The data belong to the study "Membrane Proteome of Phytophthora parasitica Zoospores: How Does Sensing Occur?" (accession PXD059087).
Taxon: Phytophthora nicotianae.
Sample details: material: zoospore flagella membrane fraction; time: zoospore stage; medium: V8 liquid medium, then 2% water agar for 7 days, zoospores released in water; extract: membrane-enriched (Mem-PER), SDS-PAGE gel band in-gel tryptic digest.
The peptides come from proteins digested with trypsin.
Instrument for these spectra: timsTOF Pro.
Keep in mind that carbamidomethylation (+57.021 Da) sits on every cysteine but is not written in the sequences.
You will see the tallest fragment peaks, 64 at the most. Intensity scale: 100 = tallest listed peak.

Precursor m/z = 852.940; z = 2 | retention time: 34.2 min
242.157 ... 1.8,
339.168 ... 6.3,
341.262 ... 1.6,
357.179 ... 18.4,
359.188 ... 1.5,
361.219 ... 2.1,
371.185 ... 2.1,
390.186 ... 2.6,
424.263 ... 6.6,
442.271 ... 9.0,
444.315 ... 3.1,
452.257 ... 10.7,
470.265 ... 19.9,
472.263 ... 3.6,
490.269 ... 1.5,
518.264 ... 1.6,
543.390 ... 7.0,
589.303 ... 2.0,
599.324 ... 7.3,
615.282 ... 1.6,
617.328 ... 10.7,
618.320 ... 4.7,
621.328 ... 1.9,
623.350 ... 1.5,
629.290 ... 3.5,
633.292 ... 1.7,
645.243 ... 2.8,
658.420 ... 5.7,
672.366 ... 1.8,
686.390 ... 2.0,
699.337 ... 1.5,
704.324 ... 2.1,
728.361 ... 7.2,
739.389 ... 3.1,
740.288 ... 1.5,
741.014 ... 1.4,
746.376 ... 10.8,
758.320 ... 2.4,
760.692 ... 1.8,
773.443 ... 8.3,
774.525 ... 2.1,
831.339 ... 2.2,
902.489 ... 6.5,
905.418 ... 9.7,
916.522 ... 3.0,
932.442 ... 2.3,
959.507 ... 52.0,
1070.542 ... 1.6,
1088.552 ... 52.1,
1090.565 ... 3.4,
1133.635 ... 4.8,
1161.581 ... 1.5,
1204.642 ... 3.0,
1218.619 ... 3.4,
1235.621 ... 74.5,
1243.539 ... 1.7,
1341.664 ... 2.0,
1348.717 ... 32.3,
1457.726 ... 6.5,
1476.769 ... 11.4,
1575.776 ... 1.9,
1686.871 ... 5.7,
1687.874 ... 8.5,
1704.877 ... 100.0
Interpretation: EVGAIFEGEDDVLIAK (99%)
Bonds covered: 10 of 15
Order not shown by the fragments: E1-V2, G3-A4, L13-K16
Identified fragments:
242.157 ... 1.8 [unassigned],
339.168 ... 6.3 [b4-H2O],
341.262 ... 1.6 [unassigned],
357.179 ... 18.4 [b4],
359.188 ... 1.5 [unassigned],
361.219 ... 2.1 [unassigned],
371.185 ... 2.1 [unassigned],
390.186 ... 2.6 [unassigned],
424.263 ... 6.6 [unassigned],
442.271 ... 9.0 [a5],
444.315 ... 3.1 [y4],
452.257 ... 10.7 [b5-H2O],
470.265 ... 19.9 [b5],
472.263 ... 3.6 [unassigned],
490.269 ... 1.5 [unassigned],
518.264 ... 1.6 [unassigned],
543.390 ... 7.0 [y5],
589.303 ... 2.0 [unassigned],
599.324 ... 7.3 [b6-H2O],
615.282 ... 1.6 [unassigned],
617.328 ... 10.7 [b6],
618.320 ... 4.7 [y11²⁺],
621.328 ... 1.9 [unassigned],
623.350 ... 1.5 [unassigned],
629.290 ... 3.5 [unassigned],
633.292 ... 1.7 [unassigned],
645.243 ... 2.8 [unassigned],
658.420 ... 5.7 [y6],
672.366 ... 1.8 [unassigned],
686.390 ... 2.0 [unassigned],
699.337 ... 1.5 [unassigned],
704.324 ... 2.1 [unassigned],
728.361 ... 7.2 [b7-H2O],
739.389 ... 3.1 [unassigned],
740.288 ... 1.5 [unassigned],
741.014 ... 1.4 [unassigned],
746.376 ... 10.8 [b7],
758.320 ... 2.4 [unassigned],
760.692 ... 1.8 [unassigned],
773.443 ... 8.3 [y7],
774.525 ... 2.1 [unassigned],
831.339 ... 2.2 [unassigned],
902.489 ... 6.5 [y8],
905.418 ... 9.7 [unassigned],
916.522 ... 3.0 [unassigned],
932.442 ... 2.3 [b9],
959.507 ... 52.0 [y9],
1070.542 ... 1.6 [y10-H2O],
1088.552 ... 52.1 [y10],
1090.565 ... 3.4 [unassigned],
1133.635 ... 4.8 [unassigned],
1161.581 ... 1.5 [unassigned],
1204.642 ... 3.0 [unassigned],
1218.619 ... 3.4 [unassigned],
1235.621 ... 74.5 [y11],
1243.539 ... 1.7 [b12-H2O],
1341.664 ... 2.0 [unassigned],
1348.717 ... 32.3 [y12],
1457.726 ... 6.5 [unassigned],
1476.769 ... 11.4 [y14],
1575.776 ... 1.9 [unassigned],
1686.871 ... 5.7 [unassigned],
1687.874 ... 8.5 [unassigned],
1704.877 ... 100.0 [prec]